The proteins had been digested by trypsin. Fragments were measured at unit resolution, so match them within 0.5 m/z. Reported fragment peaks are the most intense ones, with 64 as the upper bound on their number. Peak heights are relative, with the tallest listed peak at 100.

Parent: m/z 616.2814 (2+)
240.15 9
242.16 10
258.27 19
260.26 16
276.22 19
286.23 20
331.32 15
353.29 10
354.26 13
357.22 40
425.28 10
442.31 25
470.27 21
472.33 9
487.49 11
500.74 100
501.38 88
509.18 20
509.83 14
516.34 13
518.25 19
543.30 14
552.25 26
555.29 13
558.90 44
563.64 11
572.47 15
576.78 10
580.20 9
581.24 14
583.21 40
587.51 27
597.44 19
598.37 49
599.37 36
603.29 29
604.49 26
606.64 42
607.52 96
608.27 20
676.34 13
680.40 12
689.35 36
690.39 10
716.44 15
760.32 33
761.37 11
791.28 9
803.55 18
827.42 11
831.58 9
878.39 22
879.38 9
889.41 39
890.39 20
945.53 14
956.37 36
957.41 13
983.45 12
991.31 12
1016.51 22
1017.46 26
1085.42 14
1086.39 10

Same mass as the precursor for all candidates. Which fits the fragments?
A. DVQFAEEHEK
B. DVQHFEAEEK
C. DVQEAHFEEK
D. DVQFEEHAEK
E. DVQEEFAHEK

DVQEAHFEEK, labeled C. Matched b and y ion counts: 9 for A, 9 for B, 14 for C, 8 for D and 10 for E.

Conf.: secure
Peak labels: {"276.22": "y2", "552.25": "y4", "689.35": "y5", "760.32": "y6", "889.41": "y7", "1017.46": "y8", "509.18": "y8(2+)", "558.90": "y9(2+)", "472.33": "b4", "543.30": "b5", "680.40": "b6", "827.42": "b7", "956.37": "b8", "1085.42": "b9", "607.52": "precursor-H2O(2+)", "690.39": "y5 M+1", "761.37": "y6 M+1", "890.39": "y7 M+1", "957.41": "b8 M+1", "1086.39": "b9 M+1"}